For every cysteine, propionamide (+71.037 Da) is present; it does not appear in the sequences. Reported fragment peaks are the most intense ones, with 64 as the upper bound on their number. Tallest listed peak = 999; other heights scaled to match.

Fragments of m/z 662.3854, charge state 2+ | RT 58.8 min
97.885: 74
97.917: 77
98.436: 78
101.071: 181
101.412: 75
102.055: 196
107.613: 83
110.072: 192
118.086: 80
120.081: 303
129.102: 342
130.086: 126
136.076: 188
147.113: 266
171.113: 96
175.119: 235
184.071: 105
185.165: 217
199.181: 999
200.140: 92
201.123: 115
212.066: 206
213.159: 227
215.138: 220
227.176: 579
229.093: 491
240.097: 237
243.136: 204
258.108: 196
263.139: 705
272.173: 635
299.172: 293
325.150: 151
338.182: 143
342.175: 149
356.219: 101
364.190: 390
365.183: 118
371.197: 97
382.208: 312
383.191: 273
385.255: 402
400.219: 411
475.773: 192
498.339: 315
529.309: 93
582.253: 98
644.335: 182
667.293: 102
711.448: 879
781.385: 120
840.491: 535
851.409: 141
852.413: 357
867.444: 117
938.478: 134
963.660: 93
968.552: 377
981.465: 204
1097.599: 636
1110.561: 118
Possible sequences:
  ILEQEGGVLLPR 0.99
Mods: none | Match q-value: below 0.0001 | Protein match: 5-oxoprolinase (OPLAH, Q75WB5) | Location: 54-65 | Measured neutral mass: 1322.756 Da | Order not shown by the fragments: G6-V8
Identified fragments: y1 at 175.119, y2 at 272.173, y3 at 385.255, y4 at 498.339, y7 at 711.448, y8 at 840.491, y9 at 968.552, y10 at 1097.599, b2 at 227.176, b3 at 356.219, y9-H2O^2 at 475.773, a2 at 199.181, immonium Q at 101.071, immonium E at 102.055

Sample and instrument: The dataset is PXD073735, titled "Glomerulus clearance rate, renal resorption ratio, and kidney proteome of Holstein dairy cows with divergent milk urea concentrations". Species: Bos taurus. The sample: strain: German Holstein; material: kidney cortex and medulla; medium: total mixed ration, 15% crude protein. The proteins had been digested by trypsin. Run on Q Exactive HF.